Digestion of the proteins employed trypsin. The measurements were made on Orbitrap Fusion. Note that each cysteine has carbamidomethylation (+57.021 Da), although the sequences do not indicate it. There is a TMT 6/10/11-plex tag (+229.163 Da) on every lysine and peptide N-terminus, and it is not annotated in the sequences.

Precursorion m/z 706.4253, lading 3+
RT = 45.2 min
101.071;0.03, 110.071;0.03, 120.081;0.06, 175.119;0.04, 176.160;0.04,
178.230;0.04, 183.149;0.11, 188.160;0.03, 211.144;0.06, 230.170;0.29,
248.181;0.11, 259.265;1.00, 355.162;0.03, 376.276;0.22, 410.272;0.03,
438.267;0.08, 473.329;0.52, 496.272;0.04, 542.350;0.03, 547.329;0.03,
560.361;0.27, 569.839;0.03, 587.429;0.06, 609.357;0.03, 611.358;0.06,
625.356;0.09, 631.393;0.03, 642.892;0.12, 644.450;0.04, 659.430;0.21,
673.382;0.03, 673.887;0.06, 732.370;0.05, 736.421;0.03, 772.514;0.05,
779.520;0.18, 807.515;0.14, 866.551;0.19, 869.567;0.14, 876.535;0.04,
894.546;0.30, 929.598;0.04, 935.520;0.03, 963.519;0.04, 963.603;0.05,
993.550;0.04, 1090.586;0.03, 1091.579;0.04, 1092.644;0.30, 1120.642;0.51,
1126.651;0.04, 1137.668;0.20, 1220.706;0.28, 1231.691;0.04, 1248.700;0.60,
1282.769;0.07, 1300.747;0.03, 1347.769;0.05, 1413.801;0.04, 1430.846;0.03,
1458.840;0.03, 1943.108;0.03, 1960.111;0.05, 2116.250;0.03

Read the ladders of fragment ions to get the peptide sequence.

From precursor m/z 706.4253 and charge 3+, the neutral mass comes to 2116.254 Da.

From the C-terminus, the y series, with water plus one proton (19.018) as its origin:
y1 376.276: +357.258 = K(+229.16)
y2 473.329: +97.053 = P
y3 560.361: +87.032 = S
y4 659.430: +99.069 = V
y5 772.514: +113.084 = L/I
y6 869.567: +97.053 = P
Remainder from the last y ion to MH+: 1247.69 = an unresolved gap

b series, reading in from the N-terminus, initial value a proton (1.007):
b1 587.429: +586.422 = K(+229.16) with the terminal +229.16
b2 644.450: +57.021 = G
b3 807.515: +163.065 = Y
b4 894.546: +87.031 = S
b6 1120.642: +226.096 = a gap that fits E + P (order open)
b7 1248.700: +128.058 = Q
b9 1458.840: +210.140 = a gap that fits L/I + P (order open)

These steps get as far as KGYS(226.096 Da)QPLVSPK, leaving the gaps open. Each L may be isoleucine.

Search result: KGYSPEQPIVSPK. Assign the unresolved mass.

The gap of 226.096 is PE, calculated 226.095.
Total: 2116.250 Da calculated, 2116.254 Da from the precursor.

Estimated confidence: 99%
Fragment annotation: y1 +K = 376.276, y2 +P = 473.329, y3 +S = 560.361, y4 +V = 659.430, y5 +I = 772.514, y6 +P = 869.567, b1 +K = 587.429, b2 +G = 644.450, b3 +Y = 807.515, b4 +S = 894.546, b6 +PE = 1120.642, b7 +Q = 1248.700, b8++ +P = 673.382, b9 +I = 1458.840, y3-H2O = 542.350, b4-H2O = 876.535, a3 = 779.520, a4 = 866.551, a6 = 1092.644, a7 = 1220.706, a9 = 1430.846, int(PI-CO) = 183.149, int(PI) = 211.144, int(PEQ) = 355.162, immonium Q = 101.071, tag ion = 230.170